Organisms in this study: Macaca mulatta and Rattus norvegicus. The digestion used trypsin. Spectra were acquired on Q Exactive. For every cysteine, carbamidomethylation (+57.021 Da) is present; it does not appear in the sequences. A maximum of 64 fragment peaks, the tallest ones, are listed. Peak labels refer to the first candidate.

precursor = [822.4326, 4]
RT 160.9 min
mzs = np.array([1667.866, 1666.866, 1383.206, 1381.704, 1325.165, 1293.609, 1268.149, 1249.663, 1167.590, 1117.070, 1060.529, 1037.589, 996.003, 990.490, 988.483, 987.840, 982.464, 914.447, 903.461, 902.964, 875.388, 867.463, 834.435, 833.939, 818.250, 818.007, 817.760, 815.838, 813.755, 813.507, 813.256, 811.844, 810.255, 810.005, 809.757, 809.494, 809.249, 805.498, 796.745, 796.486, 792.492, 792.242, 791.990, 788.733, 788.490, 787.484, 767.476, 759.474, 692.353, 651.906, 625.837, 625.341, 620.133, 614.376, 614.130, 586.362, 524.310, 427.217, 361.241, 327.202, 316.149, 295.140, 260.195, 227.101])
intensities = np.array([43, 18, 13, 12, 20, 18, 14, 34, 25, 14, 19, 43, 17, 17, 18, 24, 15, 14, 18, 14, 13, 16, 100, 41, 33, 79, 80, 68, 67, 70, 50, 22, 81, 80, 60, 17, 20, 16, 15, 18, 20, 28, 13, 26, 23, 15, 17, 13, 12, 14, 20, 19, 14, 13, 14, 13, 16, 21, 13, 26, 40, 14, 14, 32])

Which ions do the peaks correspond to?
- y2, 260.195
- internal LDS, 316.149
- b3, 327.202
- y3, 361.241
- internal PTLD, 427.217
- y4, 524.310
- y11 2+, 625.341
- y11 2+ 13C, 625.837
- y15 2+, 834.435
- y16 2+, 902.964
- y16 2+ 13C, 903.461
- y17 2+, 996.003
- y9, 1037.589
- y18 2+, 1060.529
- y19 2+, 1117.070
- y20 2+, 1167.590
- y11, 1249.663
- y23 2+, 1325.165
- y24 2+, 1381.704
- y15, 1667.866

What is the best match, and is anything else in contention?
- IVNPTLDSLTLEWHPPSHPN(deam)GILTEYTLK | 0.98